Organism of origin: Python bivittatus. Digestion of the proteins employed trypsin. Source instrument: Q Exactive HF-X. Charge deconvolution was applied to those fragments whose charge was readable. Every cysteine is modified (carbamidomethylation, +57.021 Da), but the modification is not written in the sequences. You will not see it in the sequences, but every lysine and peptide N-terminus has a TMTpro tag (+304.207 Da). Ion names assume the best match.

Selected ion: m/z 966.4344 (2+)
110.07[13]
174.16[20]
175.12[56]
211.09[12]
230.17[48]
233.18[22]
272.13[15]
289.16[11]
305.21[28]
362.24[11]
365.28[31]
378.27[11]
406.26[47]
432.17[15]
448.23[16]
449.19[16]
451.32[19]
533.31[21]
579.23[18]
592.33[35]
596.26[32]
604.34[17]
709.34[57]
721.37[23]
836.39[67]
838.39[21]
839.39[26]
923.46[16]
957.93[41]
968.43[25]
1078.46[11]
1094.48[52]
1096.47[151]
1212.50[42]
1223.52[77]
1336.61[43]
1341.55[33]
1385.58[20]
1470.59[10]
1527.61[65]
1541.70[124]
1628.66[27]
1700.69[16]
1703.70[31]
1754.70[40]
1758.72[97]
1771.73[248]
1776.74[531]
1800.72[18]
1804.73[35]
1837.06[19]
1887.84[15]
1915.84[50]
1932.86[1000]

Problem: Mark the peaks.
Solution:
175.12: y(1) +R
289.16: y(2) +N
449.19: y(3) +C
596.26: y(4) +F
709.34: y(5) +I
838.39: y(6) +E
1096.47: y(8) +EE
406.26: b(1) +T
592.33: b(3) +GE
721.37: b(4) +E
836.39: b(5) +D
1094.48: b(7) +EE
1223.52: b(8) +E
1336.61: b(9) +I
272.13: y(2)-NH3
432.17: y(3)-NH3
579.23: y(4)-NH3
1078.46: y(8)-H2O
378.27: a(1)
957.93: precursor-NH3²⁺
305.21: cleaved tag

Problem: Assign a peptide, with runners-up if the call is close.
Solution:
* TGEEDEEEIFCNR (near certain)

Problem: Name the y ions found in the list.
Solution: y1, y2, y3, y4, y5, y6 and y8.

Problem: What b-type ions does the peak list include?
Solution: b1, b3, b4, b5, b7, b8 and b9.